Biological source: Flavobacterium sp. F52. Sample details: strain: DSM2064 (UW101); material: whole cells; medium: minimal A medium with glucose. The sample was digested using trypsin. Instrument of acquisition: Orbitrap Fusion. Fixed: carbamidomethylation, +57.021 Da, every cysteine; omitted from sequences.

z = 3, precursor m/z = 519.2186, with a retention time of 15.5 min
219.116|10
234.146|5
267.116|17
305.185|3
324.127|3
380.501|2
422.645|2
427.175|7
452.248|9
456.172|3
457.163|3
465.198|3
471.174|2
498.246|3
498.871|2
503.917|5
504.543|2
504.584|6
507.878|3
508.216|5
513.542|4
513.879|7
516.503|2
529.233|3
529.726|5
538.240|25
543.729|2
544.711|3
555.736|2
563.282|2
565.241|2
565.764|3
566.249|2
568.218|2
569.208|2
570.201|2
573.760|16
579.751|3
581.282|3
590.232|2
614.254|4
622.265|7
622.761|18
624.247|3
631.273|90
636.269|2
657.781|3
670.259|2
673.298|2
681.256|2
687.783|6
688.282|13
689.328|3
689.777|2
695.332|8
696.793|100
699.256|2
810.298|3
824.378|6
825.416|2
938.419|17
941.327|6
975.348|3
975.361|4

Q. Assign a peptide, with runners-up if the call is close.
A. YMDAHNENEFASK - 99%

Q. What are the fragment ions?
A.
mz,ion
234.146,y2
305.185,y3
452.248,y4
581.282,y5
695.332,y6
824.378,y7
938.419,y8
538.240,y9++
573.760,y10++
631.273,y11++
696.793,y12++
975.361,b8
563.282,y5-H2O
529.233,y9-H2O++
529.726,y9-NH3++
565.241,y10-NH3++
622.265,y11-H2O++
622.761,y11-NH3++
687.783,y12-H2O++
688.282,y12-NH3++
422.645,b7-NH3++
267.116,a2
513.542,p-NH3+++
324.127,int. DAH
513.879,p-NH3+++ 13C

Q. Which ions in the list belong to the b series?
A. b8.

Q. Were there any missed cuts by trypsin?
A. Count: 0.